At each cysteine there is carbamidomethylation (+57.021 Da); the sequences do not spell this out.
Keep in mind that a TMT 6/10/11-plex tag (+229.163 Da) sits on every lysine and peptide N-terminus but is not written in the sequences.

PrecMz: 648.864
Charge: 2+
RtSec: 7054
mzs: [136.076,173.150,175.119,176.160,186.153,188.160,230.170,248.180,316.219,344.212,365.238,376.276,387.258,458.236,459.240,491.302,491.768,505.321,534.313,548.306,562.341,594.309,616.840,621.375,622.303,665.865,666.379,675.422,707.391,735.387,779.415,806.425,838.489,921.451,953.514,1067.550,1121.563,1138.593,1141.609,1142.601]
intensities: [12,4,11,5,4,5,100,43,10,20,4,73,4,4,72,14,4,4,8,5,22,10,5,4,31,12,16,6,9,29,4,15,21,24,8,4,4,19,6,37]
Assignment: NDYLADK
Confidence: very strong
Cleavages seen: 6 of 6; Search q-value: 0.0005; Protein: Elongation factor 1-beta (EEF1B2, P24534); Position in protein: 16-22; Termini: one end was not made by the enzyme
Labelled peaks: 376.276 y1 | 491.302 y2 | 562.341 y3 | 675.422 y4 | 838.489 y5 | 953.514 y6 | 344.212 b1 | 459.240 b2 | 622.303 b3 | 735.387 b4 | 806.425 b5 | 921.451 b6 | 316.219 a1 | 594.309 a3 | 707.391 a4 | 136.076 Y immonium | 230.170 tag ion

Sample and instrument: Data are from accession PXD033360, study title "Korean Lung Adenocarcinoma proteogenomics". The sample under study is from Homo sapiens. The sample: material: lung tissue; clinical group: never-smoker lung adenocarcinoma without EGFR or ALK alteration; extract: tryptic peptides, high-pH reversed-phase fraction, global proteome; fraction: 8. Digestion protease: trypsin. Mass spectrometer Q Exactive, fragmentation HCD.